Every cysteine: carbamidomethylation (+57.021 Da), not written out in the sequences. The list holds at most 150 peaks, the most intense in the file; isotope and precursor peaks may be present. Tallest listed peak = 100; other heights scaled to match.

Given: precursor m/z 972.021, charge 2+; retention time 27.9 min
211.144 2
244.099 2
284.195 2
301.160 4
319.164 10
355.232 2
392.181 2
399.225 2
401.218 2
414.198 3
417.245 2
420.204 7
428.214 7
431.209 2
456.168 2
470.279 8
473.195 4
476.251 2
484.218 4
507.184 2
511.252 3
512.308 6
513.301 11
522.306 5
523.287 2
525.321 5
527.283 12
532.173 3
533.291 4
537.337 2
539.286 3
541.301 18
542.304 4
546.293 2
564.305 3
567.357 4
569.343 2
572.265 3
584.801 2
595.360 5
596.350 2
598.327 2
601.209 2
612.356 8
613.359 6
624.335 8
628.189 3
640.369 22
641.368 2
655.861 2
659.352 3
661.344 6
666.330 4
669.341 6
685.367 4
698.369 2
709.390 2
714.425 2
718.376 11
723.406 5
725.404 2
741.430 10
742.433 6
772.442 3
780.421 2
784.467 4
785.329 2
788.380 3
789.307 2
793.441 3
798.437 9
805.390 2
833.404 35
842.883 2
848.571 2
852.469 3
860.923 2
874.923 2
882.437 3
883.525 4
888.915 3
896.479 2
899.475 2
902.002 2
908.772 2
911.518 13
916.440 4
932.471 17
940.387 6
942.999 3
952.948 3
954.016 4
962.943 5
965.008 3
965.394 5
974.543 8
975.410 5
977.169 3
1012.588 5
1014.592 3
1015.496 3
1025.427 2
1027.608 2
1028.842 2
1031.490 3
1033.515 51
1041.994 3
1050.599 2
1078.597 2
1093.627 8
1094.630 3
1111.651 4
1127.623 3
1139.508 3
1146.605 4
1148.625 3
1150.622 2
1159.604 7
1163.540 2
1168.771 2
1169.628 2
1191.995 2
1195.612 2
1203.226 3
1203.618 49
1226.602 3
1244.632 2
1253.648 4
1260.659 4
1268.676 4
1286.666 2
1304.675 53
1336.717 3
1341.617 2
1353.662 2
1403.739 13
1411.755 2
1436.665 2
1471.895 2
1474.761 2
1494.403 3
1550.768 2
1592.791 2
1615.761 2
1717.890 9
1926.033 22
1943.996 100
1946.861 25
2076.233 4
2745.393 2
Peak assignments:
  319.164 y3 +GDK
  420.204 y4 +T
  533.291 y5 +I
  661.344 y6 +Q
  718.376 y7 +G
  355.232 b3 +LIQ
  541.301 b5 +DA
  640.369 b6 +V
  741.430 b7 +T
  798.437 b8 +G
  911.518 b9 +L
  1012.588 b10 +T
  1111.651 b11 +V
  1015.496 y10-NH3
  1127.623 y11-H2O
  564.305 y11-H2O²⁺
  1286.666 y13-NH3
  523.287 b5-H2O
  723.406 b7-H2O
  780.421 b8-H2O
  1093.627 b11-H2O
  513.301 a5
  883.525 a9
  542.304 b5 isotope
  641.368 b6 isotope
  742.433 b7 isotope
  1094.630 b11-H2O isotope
What it could be:
1) LIQDAVTGLTVNGQITGDK | 0.90
Modified residues: none | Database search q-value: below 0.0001 | Protein match: Inter-alpha-trypsin inhibitor heavy chain H3 (ITIH3, Q06033)

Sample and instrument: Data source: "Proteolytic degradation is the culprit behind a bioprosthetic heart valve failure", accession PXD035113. The material is from Homo sapiens. Cleaved with trypsin. Data acquired on maXis.